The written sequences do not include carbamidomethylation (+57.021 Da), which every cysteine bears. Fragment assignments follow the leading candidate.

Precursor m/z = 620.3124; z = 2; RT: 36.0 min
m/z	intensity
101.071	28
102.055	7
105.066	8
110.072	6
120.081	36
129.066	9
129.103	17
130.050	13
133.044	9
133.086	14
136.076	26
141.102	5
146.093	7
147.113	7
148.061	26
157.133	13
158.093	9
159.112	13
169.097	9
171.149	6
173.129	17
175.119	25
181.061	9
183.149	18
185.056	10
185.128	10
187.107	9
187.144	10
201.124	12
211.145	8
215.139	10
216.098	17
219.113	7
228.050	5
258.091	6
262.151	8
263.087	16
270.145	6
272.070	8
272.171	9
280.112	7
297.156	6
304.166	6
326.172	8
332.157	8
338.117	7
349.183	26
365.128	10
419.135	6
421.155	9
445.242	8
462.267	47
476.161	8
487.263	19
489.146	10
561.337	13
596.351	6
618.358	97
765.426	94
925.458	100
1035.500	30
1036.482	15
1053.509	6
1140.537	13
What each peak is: y1 +R 175.119, y2 +S 262.151, y3 +S 349.183, y4 +L 462.267, y5 +V 561.337, y6 +G 618.358, y7 +F 765.426, y8 +C 925.458, y9 +Q 1053.509, y10 +S 1140.537, b2 +VS 187.107, y1-17 158.093, y3-17 332.157, y4-17 445.242, y9-18 1035.500, y9-17 1036.482, b2-18 169.097, b3-18 297.156, a2 159.112, internal-LS-28 173.129, internal-LS 201.124, internal-SQ 216.098, internal-FGV 304.166, internal-CFG 365.128, Imm-Q 101.071, Imm-F 120.081, Imm-C(cam) 133.044
Peptide candidates:
1) VSQCFGVLSSR (99%)
Modifications: only the fixed ones | Calculated monoisotopic mass: 1238.6078 Da | Cleavages seen: 10 of 10 | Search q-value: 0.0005 | Taxon: Mus musculus | Order not shown by the fragments: none

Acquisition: Sample source (organism): Mus musculus. The study asks whether obesity and type 2 diabetes-like metabolic conditions increase glycation, glycoxidation and carbonylation of proteins in antigen presenting cells. Dendritic cells were isolated from leptin-deficient Ob/Ob mice and age-matched C57BL/6 controls in biological triplicates, and label-free bottom-up proteomics mapped redox-mediated post-translational modifications. Enzymatic digestion was performed using trypsin. Note that the instrument was Q Exactive HF.